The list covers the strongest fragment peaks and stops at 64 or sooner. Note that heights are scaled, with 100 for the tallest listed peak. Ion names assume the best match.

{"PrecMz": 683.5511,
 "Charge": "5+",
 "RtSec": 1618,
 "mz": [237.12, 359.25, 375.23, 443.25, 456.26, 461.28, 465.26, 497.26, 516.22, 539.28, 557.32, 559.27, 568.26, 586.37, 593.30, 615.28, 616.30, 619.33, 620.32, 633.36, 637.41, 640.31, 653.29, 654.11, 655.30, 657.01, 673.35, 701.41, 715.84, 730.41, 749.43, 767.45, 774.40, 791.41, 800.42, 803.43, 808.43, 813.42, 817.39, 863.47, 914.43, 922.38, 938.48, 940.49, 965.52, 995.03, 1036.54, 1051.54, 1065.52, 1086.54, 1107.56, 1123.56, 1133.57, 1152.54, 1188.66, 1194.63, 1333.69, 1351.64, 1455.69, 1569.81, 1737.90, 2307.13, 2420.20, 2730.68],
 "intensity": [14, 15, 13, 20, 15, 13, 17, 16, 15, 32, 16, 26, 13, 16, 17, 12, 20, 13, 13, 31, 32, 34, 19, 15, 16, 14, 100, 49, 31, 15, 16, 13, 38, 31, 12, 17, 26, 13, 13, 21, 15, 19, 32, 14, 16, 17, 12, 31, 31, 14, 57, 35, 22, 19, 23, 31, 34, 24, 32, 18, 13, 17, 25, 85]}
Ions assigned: y4 at 461.28 | y6 at 673.35 | y7 at 774.40 | y9 at 1036.54 | y10 at 1133.57 | b8++ at 497.26 | b11++ at 640.31 | y5-NH3 at 559.27 | b7-NH3 at 813.42
Best match: SKRM(ox)PITYDNGFLFIHTDKPVYTPDQSVK 90%
Formula: C155H237N39O46S
Matched intensity: 18%
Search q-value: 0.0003
Precursor neutral mass: 3412.719 Da

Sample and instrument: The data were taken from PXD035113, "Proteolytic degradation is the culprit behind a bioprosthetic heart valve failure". This one is from Homo sapiens. Proteins were subjected to digestion with trypsin. Acquisition instrument: maXis.